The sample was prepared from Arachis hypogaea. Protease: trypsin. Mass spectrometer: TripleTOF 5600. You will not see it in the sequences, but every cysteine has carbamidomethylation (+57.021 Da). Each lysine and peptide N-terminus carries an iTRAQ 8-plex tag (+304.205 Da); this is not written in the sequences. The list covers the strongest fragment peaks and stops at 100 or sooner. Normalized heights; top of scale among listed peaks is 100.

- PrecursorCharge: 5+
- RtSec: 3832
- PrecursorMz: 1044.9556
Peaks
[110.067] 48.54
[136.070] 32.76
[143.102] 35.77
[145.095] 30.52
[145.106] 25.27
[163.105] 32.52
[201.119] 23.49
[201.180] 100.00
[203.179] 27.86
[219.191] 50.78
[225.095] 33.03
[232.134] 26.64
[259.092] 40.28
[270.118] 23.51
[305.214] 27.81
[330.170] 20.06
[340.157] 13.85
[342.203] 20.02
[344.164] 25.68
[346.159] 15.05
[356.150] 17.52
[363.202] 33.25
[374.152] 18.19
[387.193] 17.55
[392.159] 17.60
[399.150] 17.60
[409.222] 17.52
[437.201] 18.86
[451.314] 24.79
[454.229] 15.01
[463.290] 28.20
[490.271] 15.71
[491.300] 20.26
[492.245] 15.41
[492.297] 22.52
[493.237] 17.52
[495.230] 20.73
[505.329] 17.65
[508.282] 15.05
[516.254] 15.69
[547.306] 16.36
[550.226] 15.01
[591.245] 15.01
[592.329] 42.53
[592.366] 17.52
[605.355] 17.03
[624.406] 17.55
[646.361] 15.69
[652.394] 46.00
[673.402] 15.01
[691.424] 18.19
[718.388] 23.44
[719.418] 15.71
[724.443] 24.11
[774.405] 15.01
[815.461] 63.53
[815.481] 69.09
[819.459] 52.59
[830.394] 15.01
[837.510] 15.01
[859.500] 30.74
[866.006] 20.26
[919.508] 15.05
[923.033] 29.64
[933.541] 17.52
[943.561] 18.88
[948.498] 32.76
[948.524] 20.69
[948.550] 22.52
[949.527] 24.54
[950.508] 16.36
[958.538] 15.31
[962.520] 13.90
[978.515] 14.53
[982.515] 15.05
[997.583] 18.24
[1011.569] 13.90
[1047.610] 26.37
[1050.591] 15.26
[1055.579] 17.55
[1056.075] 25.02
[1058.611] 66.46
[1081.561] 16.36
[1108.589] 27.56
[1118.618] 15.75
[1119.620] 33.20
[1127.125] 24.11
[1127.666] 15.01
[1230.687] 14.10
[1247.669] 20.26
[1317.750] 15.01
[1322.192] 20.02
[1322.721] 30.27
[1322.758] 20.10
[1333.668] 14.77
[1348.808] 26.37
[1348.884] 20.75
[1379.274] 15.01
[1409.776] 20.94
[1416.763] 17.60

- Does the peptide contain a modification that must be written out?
  No, there is none to report.

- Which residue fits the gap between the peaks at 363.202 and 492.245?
  The gap comes to 129.043. The residue that fits is glutamate (E), residue mass 129.043.

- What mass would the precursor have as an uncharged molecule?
  Taking the proton mass 1.00728 off the m/z and then multiplying by 5 gives 5219.742 Da.

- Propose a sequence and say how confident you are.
  1) WTVQEVAESVKEDFGTIDILVHSLANGPEVTKPLLETSR, almost certain

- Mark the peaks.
  363.202 = y_3; 492.245 = y_4; 815.461 = y_7; 1348.808 = y_9; 724.443 = y_10++; 866.006 = y_13++; 923.033 = y_14++; 958.538 = y_15++; 1058.611 = y_17++; 1127.125 = y_18++; 491.300 = b_1; 592.329 = b_2; 819.459 = b_4; 948.498 = b_5; 1118.618 = b_7; 1247.669 = b_8; 933.541 = b_11++; 1055.579 = b_13++; 1322.192 = b_18++; 949.527 = y_15-H2O++; 673.402 = b_3-H2O; 463.290 = a_1; 330.170 = internal-TID; 342.203 = internal-IDI; 409.222 = internal-HSLA; 305.214 = intact tag; 1056.075 = b_13++ isotope

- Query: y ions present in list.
  y3, y4, y7, y9, y10, y13, y14, y15, y17 and y18.

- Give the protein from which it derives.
  Enoyl-[acyl-carrier-protein] reductase [NADH], chloroplastic (ENR1-3, D8KXZ8), residues 186 to 224; it is shared, with other genes numbering 3.

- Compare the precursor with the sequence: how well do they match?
  The calculated m/z comes out at 1044.9770, for an error of -20.5 ppm.

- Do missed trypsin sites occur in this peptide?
  It contains 1, located after K11.